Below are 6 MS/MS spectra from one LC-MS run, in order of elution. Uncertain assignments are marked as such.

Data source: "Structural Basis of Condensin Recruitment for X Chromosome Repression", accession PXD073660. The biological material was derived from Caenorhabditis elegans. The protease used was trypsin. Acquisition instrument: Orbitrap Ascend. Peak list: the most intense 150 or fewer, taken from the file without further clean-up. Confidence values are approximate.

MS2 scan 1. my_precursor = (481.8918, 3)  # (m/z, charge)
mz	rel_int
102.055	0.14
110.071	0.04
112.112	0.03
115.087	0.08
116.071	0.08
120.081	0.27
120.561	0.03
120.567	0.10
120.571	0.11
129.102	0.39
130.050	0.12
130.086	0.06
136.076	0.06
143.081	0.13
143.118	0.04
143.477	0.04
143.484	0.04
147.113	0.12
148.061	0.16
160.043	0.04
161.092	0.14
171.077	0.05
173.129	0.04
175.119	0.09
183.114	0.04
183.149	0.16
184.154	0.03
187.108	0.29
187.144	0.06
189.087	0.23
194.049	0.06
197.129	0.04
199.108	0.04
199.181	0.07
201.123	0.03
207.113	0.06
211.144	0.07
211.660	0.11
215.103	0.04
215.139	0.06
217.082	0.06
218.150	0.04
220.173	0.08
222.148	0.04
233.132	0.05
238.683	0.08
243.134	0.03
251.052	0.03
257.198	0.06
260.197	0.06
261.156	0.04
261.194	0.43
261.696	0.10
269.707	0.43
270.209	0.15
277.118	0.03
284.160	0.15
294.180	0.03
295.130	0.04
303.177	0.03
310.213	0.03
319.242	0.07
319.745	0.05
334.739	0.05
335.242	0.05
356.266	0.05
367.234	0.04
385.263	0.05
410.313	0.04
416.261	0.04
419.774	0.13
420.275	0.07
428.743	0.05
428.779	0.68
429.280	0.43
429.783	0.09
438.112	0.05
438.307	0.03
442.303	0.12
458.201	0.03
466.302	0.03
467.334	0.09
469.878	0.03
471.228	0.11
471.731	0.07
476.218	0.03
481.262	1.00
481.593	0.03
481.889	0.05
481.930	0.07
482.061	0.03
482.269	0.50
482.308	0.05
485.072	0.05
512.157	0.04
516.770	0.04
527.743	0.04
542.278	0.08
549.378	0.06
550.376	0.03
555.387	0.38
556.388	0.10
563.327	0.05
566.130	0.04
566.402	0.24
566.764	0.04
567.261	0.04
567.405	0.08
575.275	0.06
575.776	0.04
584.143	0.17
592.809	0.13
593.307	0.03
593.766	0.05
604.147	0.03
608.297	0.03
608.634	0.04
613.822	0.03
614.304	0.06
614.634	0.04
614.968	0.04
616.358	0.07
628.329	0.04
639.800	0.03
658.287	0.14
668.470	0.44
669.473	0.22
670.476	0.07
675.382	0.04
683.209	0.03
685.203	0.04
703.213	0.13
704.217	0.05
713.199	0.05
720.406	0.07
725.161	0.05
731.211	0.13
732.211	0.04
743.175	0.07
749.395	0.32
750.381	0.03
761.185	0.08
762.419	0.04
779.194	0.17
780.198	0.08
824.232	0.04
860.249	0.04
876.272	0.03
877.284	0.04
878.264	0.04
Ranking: {"KKPIVVDDDDFE and an aluminium ion in place of three protons (+23.958 Da), position not fixed by the fragments": "90%"}
Explained peaks: y1 (148.061); y2 (295.130); y6 (779.194); y7 (878.264); y11(2+) (658.287); b2 (257.198); b2(2+) (129.102); b4 (467.334); b5 (566.402); b10(2+) (575.275); y1-H2O (130.050); y2-H2O (277.118); y6-H2O (761.185); y7-H2O (860.249); b5-NH3 (549.378); b10-NH3(2+) (566.764); b11-H2O(2+) (639.800); precursor-NH3(3+) (476.218); precursor(3+) (481.889); E immonium (102.055); F immonium (120.081); b5-NH3 isotope (550.376); b10-NH3(2+) isotope (567.261); b5 isotope (567.405); b10(2+) isotope (575.776); y6 isotope (780.198)

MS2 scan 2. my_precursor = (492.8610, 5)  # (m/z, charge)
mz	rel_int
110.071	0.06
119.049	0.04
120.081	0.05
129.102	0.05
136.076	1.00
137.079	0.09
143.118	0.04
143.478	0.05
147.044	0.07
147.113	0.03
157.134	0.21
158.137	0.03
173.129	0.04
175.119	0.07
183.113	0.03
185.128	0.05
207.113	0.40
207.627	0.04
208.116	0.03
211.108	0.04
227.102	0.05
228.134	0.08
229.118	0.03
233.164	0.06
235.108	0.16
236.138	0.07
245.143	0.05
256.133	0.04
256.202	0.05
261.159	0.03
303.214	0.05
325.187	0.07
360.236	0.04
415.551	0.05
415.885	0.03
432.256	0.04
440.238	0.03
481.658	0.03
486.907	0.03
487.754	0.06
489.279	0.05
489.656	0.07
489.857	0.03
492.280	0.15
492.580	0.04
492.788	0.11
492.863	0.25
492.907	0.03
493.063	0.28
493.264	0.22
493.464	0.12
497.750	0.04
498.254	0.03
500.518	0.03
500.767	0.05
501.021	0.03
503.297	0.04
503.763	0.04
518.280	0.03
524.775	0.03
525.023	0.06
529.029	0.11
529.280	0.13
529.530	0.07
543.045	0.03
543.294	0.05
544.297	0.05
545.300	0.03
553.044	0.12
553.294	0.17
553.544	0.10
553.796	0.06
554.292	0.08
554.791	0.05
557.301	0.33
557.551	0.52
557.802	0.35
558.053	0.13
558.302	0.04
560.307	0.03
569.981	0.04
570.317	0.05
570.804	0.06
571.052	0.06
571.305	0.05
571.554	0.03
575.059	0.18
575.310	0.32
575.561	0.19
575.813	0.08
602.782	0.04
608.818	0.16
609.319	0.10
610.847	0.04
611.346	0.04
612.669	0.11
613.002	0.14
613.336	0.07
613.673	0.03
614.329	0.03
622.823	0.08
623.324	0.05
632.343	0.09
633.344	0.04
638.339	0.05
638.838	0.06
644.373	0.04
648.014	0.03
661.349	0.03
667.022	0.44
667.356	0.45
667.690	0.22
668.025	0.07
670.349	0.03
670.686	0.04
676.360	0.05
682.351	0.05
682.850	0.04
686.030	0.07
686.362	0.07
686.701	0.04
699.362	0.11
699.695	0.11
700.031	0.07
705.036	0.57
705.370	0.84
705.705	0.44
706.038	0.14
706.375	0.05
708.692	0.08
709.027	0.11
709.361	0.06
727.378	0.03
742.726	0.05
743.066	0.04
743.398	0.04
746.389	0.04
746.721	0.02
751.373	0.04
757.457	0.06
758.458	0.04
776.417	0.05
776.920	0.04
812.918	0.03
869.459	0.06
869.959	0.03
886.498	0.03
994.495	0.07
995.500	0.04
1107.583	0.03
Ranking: {"YALNYQRPPLHIDKFDEK[Carbamidomethyl]R": "45%", "YALNYQRPPLHIDKFDE[Carbamidomethyl]KR": "20%", "something else": "35%"}
Explained peaks (first sequence): y1 (175.119); y2 (360.236); y3 (489.279); y3(2+) (245.143); y5 (751.373); y6(2+) (440.238); y7 (994.495); y7(2+) (497.750); y8 (1107.583); y9(2+) (622.823); y9(3+) (415.551); y12(2+) (776.417); y13(3+) (569.981); y14(3+) (612.669); y15(3+) (667.022); y16(3+) (705.036); y17(3+) (742.726); b2 (235.108); b8(2+) (503.763); y3-H2O(2+) (236.138); a2 (207.113); precursor(5+) (492.863); H immonium (110.071); F immonium (120.081); Y immonium (136.076); Y immonium isotope (137.079); a2 isotope (208.116); y9(3+) isotope (415.885); precursor(5+) isotope (493.063); precursor(5+) 2nd isotope (493.264); precursor(5+) 3rd isotope (493.464); y7(2+) isotope (498.254); y13(3+) isotope (570.317); y14(3+) isotope (613.002); y14(3+) 2nd isotope (613.336); y14(3+) 3rd isotope (613.673); y9(2+) isotope (623.324); y15(3+) isotope (667.356); y15(3+) 2nd isotope (667.690); y15(3+) 3rd isotope (668.025); y16(3+) isotope (705.370); y16(3+) 2nd isotope (705.705); y16(3+) 3rd isotope (706.038); y17(3+) isotope (743.066); y17(3+) 2nd isotope (743.398); y12(2+) isotope (776.920); y7 isotope (995.500)

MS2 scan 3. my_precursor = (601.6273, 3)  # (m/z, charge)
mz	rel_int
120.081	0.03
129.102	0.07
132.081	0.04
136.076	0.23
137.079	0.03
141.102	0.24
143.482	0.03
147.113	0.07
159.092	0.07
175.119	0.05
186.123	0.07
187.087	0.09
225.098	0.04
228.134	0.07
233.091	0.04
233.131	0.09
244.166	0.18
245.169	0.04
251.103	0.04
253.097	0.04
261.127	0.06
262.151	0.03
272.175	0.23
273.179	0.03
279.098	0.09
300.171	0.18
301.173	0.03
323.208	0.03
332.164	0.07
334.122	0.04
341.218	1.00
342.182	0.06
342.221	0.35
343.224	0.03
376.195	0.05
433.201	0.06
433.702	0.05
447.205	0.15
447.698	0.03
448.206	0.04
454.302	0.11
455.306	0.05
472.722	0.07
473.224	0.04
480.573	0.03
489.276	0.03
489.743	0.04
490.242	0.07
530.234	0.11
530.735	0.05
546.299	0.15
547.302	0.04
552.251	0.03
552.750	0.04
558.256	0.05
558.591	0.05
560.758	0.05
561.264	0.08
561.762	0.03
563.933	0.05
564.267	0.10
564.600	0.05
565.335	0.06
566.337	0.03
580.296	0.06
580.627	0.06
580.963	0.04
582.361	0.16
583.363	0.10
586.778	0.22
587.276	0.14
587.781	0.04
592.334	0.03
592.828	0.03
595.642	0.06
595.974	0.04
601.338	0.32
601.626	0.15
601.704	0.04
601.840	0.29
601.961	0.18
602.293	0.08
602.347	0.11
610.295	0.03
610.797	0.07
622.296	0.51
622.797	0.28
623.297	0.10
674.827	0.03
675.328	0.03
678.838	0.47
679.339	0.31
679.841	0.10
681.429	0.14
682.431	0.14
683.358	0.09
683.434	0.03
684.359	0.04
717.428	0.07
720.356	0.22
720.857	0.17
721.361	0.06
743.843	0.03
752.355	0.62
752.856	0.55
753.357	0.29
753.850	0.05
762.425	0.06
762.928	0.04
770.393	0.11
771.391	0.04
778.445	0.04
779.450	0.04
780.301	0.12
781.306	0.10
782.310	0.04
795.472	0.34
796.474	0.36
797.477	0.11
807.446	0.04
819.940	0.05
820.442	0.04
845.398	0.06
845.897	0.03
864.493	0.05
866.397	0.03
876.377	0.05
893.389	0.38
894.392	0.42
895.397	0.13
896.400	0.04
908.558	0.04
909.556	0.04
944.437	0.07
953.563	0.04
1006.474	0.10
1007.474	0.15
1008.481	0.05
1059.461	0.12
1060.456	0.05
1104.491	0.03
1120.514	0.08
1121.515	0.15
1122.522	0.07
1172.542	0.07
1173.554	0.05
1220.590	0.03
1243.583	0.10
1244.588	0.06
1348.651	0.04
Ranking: no confident match

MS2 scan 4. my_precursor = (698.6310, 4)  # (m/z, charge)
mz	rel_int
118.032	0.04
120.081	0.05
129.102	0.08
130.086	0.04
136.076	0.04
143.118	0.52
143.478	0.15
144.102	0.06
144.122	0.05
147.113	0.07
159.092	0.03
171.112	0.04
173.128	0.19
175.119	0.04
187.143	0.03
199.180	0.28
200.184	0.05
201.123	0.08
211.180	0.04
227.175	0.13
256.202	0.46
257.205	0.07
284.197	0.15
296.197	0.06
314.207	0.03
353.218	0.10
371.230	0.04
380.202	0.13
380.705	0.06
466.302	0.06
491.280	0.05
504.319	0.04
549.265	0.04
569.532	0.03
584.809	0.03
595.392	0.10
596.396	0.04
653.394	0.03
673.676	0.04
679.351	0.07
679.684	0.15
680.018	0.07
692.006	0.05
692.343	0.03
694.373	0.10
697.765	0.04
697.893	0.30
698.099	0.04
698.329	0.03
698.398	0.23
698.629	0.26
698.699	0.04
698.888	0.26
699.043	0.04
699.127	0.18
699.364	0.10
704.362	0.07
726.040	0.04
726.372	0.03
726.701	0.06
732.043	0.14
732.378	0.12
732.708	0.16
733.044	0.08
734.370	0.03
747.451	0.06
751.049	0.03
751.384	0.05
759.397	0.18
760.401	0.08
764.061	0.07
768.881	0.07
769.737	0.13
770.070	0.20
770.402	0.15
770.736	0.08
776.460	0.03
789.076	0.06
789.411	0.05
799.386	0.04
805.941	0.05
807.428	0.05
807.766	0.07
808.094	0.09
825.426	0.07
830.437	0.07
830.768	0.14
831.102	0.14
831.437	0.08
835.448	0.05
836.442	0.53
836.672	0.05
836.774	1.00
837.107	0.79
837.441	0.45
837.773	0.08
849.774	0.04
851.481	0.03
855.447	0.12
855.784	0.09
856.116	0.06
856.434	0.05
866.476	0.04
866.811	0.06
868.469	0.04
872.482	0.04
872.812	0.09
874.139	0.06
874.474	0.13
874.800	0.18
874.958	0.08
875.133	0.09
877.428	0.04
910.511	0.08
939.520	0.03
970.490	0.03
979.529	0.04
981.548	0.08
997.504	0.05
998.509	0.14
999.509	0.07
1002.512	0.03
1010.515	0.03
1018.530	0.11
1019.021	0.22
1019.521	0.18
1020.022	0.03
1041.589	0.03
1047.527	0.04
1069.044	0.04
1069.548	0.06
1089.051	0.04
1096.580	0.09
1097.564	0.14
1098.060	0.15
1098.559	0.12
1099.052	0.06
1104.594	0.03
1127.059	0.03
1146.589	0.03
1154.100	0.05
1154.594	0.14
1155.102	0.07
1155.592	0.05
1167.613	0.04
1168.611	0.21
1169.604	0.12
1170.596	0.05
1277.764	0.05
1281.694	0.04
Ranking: no peptide assigned

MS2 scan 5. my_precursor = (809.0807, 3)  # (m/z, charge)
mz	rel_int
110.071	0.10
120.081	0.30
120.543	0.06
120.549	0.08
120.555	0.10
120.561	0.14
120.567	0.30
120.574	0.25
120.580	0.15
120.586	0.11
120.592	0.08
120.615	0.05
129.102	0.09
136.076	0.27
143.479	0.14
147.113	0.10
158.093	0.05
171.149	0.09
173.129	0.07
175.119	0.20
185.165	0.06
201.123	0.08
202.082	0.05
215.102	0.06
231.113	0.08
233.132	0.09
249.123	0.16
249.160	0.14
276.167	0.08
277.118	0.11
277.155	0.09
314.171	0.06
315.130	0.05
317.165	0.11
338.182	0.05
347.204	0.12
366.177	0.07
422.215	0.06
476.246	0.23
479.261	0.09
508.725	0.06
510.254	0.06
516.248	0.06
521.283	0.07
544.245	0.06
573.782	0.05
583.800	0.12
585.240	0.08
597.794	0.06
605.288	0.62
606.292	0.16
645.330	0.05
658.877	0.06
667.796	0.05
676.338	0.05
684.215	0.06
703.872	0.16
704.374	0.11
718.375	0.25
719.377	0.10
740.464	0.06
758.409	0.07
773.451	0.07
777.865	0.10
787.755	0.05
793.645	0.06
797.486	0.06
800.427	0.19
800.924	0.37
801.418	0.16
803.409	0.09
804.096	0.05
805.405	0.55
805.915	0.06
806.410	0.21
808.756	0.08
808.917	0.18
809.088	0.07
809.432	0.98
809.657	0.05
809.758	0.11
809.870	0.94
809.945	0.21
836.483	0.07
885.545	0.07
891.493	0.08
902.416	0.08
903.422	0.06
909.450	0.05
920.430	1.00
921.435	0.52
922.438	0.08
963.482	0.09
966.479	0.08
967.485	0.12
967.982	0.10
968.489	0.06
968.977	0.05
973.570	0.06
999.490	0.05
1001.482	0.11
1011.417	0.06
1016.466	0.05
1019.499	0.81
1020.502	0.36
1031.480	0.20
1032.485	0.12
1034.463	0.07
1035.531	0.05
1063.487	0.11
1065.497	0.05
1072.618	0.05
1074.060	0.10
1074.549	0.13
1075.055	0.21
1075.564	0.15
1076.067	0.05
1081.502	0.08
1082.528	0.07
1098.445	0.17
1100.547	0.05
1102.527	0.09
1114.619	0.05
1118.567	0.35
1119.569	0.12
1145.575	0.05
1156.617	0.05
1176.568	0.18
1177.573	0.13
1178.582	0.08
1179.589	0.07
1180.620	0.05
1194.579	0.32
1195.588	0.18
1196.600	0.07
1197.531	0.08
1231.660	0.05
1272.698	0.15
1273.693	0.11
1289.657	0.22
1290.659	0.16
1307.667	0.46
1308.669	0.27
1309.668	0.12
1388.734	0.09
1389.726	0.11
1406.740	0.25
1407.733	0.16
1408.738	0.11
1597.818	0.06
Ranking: {"EFYFLIH[Oxidation]DILVVDSLEEATR": "60%", "something else": "40%"}
Explained peaks: y1 (175.119); y2 (276.167); y3 (347.204); y4 (476.246); y5 (605.288); y6 (718.375); y7 (805.405); y8 (920.430); y9 (1019.499); y9(2+) (510.254); y10 (1118.567); y11 (1231.660); y18(2+) (1075.055); b2 (277.118); b7 (966.479); b8 (1081.502); b9 (1194.579); b9(2+) (597.794); b10 (1307.667); b11 (1406.740); b11(2+) (703.872); y1-NH3 (158.093); y8-H2O (902.416); y9-H2O (1001.482); y10-H2O (1100.547); b8-H2O (1063.487); b9-H2O (1176.568); b10-H2O (1289.657); b10-H2O(2+) (645.330); b11-H2O (1388.734); a2 (249.123); precursor-NH3(3+) (803.409); SL-CO internal (173.129); SL internal (201.123); VD internal (215.102); VVD internal (314.171); H immonium (110.071); F immonium (120.081); Y immonium (136.076); y5 isotope (606.292); b11(2+) isotope (704.374); y6 isotope (719.377); y7 isotope (806.410); y8-H2O isotope (903.422); y8 isotope (921.435); y8 2nd isotope (922.438); y9 isotope (1020.502); y18(2+) isotope (1075.564); y18(2+) 2nd isotope (1076.067); y10 isotope (1119.569); b9-H2O isotope (1177.573); b9-H2O 2nd isotope (1178.582); b9-H2O 3rd isotope (1179.589); b9 isotope (1195.588); b9 2nd isotope (1196.600); b10-H2O isotope (1290.659); b10 isotope (1308.669); b10 2nd isotope (1309.668); b11-H2O isotope (1389.726); b11 isotope (1407.733); b11 2nd isotope (1408.738)

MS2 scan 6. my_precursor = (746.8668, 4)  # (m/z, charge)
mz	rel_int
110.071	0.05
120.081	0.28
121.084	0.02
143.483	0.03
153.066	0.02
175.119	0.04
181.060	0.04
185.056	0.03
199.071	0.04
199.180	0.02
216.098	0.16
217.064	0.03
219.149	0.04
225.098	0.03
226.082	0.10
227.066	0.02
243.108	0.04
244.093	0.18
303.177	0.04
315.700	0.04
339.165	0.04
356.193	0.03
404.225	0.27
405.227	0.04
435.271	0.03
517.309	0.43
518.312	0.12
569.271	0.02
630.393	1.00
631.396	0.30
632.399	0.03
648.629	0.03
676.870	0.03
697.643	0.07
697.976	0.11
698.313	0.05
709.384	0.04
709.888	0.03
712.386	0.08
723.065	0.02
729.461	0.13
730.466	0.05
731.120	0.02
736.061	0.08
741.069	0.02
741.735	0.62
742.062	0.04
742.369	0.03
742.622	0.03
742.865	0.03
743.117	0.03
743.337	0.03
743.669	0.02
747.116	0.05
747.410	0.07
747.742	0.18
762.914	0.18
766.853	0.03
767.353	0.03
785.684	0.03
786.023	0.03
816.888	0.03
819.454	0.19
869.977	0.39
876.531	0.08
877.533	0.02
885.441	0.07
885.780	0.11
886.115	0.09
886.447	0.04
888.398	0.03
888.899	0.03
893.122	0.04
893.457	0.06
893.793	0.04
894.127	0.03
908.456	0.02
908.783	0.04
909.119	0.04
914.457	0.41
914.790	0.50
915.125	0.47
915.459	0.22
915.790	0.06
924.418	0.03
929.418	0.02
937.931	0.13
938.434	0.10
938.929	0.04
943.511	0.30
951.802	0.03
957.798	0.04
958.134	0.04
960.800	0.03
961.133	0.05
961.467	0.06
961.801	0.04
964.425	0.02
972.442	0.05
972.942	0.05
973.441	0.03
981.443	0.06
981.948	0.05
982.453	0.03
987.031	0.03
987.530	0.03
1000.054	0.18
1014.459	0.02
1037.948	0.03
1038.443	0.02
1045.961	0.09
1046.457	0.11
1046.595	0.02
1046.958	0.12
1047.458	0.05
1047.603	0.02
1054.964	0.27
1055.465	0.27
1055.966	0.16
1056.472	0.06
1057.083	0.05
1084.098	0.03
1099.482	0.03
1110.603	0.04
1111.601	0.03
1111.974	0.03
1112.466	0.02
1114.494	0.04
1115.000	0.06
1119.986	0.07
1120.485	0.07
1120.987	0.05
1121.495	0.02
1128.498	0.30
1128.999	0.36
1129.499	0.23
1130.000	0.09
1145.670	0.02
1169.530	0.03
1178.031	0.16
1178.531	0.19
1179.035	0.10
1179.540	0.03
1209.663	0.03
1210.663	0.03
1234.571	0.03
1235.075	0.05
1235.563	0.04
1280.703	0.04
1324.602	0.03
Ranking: {"NESGEDH[Carbamidomethyl]SVDVELVHAVSM[Oxidation]FVILTQR": "40%", "NESGED[Carbamidomethyl]HSVDVELVHAVSM[Oxidation]FVILTQR": "15%", "NESGE[Carbamidomethyl]DHSVDVELVHAVSM[Oxidation]FVILTQR": "15%", "something else": "30%"}
Explained peaks (first sequence): y1 (175.119); y2 (303.177); y3 (404.225); y4 (517.309); y5 (630.393); y5(2+) (315.700); y6 (729.461); y7 (876.531); y9 (1110.603); y10 (1209.663); y11 (1280.703); y12(2+) (709.384); y17(2+) (987.031); y23(3+) (885.441); y24(3+) (914.457); b2 (244.093); b16(2+) (888.398); b17(2+) (937.931); b18(2+) (981.443); b19(2+) (1054.964); b20(2+) (1128.498); b21(2+) (1178.031); b21(3+) (785.684); b22(2+) (1234.571); y9-CH4SO (1046.595); y10-CH4SO (1145.670); b2-H2O (226.082); b2-NH3 (227.066); b17-NH3(2+) (929.418); b18-H2O(2+) (972.442); b19-H2O(2+) (1045.961); b20-NH3(2+) (1119.986); a2 (216.098); precursor-H2O(4+) (742.369); H immonium (110.071); F immonium (120.081); F immonium isotope (121.084); y3 isotope (405.227); y4 isotope (518.312); y5 isotope (631.396); y5 2nd isotope (632.399); y12(2+) isotope (709.888); y6 isotope (730.466); precursor-H2O(4+) isotope (742.622); b21(3+) isotope (786.023); y7 isotope (877.533); y23(3+) isotope (885.780); y23(3+) 2nd isotope (886.115); y23(3+) 3rd isotope (886.447); b16(2+) isotope (888.899); y24(3+) isotope (914.790); y24(3+) 2nd isotope (915.125); y24(3+) 3rd isotope (915.459); b17(2+) isotope (938.434); b17(2+) 2nd isotope (938.929); b18-H2O(2+) isotope (972.942); b18-H2O(2+) 2nd isotope (973.441); b18(2+) isotope (981.948); b18(2+) 2nd isotope (982.453); y17(2+) isotope (987.530); b19-H2O(2+) isotope (1046.457); b19-H2O(2+) 2nd isotope (1046.958); b19-H2O(2+) 3rd isotope (1047.458); y9-CH4SO isotope (1047.603); b19(2+) isotope (1055.465); b19(2+) 2nd isotope (1055.966); b19(2+) 3rd isotope (1056.472); y9 isotope (1111.601); b20-NH3(2+) isotope (1120.485); b20-NH3(2+) 2nd isotope (1120.987); b20-NH3(2+) 3rd isotope (1121.495); b20(2+) isotope (1128.999); b20(2+) 2nd isotope (1129.499); b20(2+) 3rd isotope (1130.000); b21(2+) isotope (1178.531); b21(2+) 2nd isotope (1179.035); b21(2+) 3rd isotope (1179.540); y10 isotope (1210.663); b22(2+) isotope (1235.075)